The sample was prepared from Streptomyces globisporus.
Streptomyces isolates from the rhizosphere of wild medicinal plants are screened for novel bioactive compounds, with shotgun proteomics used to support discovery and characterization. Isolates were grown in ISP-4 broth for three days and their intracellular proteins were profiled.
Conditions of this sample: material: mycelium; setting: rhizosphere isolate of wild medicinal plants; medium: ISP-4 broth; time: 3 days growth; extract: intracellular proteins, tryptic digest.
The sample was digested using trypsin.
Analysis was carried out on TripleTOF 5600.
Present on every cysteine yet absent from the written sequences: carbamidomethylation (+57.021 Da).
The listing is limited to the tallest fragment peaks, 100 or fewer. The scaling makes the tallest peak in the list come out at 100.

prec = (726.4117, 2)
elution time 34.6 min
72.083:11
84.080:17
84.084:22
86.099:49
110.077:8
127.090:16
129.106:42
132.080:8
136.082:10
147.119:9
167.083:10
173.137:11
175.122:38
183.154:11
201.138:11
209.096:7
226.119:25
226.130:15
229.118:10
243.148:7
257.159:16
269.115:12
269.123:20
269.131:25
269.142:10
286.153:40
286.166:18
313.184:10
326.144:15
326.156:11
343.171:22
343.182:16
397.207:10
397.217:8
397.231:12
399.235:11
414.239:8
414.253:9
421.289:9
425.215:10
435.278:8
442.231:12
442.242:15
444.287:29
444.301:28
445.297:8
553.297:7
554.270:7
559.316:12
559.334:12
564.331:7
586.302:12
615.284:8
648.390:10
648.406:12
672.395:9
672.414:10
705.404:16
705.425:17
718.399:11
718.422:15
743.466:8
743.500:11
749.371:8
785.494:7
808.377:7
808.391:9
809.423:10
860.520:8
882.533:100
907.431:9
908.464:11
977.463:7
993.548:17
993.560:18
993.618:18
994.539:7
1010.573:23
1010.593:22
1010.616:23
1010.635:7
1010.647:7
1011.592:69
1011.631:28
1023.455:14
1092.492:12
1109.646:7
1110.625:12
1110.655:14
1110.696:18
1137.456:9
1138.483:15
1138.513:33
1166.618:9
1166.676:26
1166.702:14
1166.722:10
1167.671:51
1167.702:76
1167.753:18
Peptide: [Carbamyl]-NKGVQPLLDAVVR [85%]
Mods: carbamylation on the N-terminus | Molecular formula: C63H110N20O19 | Monoisotopic mass: 1450.8256 Da | Precursor mass error: -11.5 ppm | Bond coverage: 9 of 12 | Measured neutral mass: 1450.809 Da | Stretches of unproven order: N1-K2, A10-V12
Peaks accounted for:
ion	m/z
Imm-V	72.083
Imm-K-NH3	84.080
Imm-L/I	86.099
y1	175.122
y2-NH3	257.159
b2-NH3	269.123
b2	286.153
b3-NH3	326.144
b3	343.171
b4-NH3	425.215
b4	442.242
y4	444.287
y5	559.316
y6	672.395
y7	785.494
y8	882.533
y9-NH3	993.560
y9	1010.593
y10	1109.646
y11	1166.702